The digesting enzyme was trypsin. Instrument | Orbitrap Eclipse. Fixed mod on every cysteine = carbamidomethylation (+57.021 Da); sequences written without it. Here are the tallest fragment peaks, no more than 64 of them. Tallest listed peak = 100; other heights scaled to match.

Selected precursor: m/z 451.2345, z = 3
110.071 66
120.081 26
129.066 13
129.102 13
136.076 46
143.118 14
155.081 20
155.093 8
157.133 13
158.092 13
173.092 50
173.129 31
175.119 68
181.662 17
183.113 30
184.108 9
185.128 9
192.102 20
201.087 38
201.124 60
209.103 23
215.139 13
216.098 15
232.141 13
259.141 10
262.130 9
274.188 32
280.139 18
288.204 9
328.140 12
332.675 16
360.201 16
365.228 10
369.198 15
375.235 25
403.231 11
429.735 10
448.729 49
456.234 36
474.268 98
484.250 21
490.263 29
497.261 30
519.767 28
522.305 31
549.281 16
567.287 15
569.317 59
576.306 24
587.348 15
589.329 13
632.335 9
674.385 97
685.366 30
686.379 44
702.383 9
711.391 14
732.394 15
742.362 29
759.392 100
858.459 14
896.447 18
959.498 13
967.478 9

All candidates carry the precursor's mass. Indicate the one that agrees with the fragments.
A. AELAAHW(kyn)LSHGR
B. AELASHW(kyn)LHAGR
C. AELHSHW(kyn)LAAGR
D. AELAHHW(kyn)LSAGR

A, namely AELAAHW(kyn)LSHGR. Compare the matched b and y ions: 13 for A, 7 for B, 5 for C and 7 for D.

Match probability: 0.90
Peak assignments:
y1: 175.12
y2: 232.14
y3: 369.20
y4: 456.23
y5: 569.32
y6: 759.39
y8: 967.48
y8^2+: 484.25
y9^2+: 519.77
y10^2+: 576.31
b2: 201.09
b8: 896.45
b8^2+: 448.73
y1-17: 158.09
y6-17: 742.36
a2: 173.09
internal-AAH: 280.14
immonium H: 110.07